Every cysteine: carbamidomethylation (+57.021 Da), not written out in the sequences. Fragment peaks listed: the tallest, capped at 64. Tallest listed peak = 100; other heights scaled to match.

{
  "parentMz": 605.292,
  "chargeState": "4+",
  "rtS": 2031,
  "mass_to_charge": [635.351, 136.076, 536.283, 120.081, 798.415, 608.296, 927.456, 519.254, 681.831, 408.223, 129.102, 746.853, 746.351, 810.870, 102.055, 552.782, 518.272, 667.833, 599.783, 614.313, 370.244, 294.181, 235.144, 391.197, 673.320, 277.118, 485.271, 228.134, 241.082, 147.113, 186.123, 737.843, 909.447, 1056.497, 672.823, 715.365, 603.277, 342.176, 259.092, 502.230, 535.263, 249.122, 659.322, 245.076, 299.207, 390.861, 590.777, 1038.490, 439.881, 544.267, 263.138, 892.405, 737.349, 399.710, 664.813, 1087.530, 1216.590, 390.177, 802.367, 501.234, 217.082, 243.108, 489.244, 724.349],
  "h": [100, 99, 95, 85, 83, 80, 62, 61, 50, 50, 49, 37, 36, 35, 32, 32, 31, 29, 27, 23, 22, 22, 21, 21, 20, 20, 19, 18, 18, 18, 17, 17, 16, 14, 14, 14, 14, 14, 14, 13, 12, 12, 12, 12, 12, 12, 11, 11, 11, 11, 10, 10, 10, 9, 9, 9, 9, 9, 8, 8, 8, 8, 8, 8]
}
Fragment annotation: 147.113 -> y1, 294.181 -> y2, 408.223 -> y3, 536.283 -> y4, 635.351 -> y5, 798.415 -> y6, 399.710 -> y6^2+, 927.456 -> y7, 1056.497 -> y8, 299.207 -> b3, 370.244 -> b4, 485.271 -> b5, 614.313 -> b6, 715.365 -> b7, 1087.530 -> b10, 544.267 -> b10^2+, 608.296 -> b11^2+, 681.831 -> b12^2+, 746.351 -> b13^2+, 810.870 -> b14^2+, 892.405 -> b15^2+, 129.102 -> y1-H2O, 391.197 -> y3-NH3, 518.272 -> y4-H2O, 519.254 -> y4-NH3, 909.447 -> y7-H2O, 1038.490 -> y8-H2O, 535.263 -> b10-H2O^2+, 599.783 -> b11-NH3^2+, 672.823 -> b12-H2O^2+, 673.320 -> b12-NH3^2+, 737.349 -> b13-H2O^2+, 737.843 -> b13-NH3^2+, 186.123 -> internal GK, 217.082 -> internal DE-CO, 228.134 -> internal VQ, 235.144 -> internal YV-CO, 241.082 -> internal EE-H2O, 243.108 -> internal QN, 245.076 -> internal DE, 249.122 -> internal FE-CO, 259.092 -> internal EE, 263.138 -> internal YV, 277.118 -> internal FE, 342.176 -> internal VQN, 390.177 -> internal QNF, 489.244 -> internal VQNF, 501.234 -> internal KDEQ, 102.055 -> immonium E, 120.081 -> immonium F, 136.076 -> immonium Y, 746.853 -> b13^2+ isotope
Best candidate: LGKADETKDEQFEEYVQNFK (prob. 99%)
Modified residues: none | Molecular formula: C107H160N26O38 | Calculated mass: 2417.1387 Da | Matched intensity: 90% | Protein match: Amphiphysin (AMPH, P49418) | Residues the ladder does not order: L1-K3, K8-E10

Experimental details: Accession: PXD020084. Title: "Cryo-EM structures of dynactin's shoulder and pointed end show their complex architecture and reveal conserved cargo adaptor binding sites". The material is from Homo sapiens. Recorded for this sample: run type: fraction series; material: purified dynactin complex from brain; treatment: BS3 crosslinking; dose: 1.5 mM BS3; time: 2 hours crosslinking at 4 °C; extract: peptide size exclusion crosslink enrichment; fraction: SEC fraction 10. Enzyme: trypsin. The spectra were recorded on Orbitrap Fusion Lumos.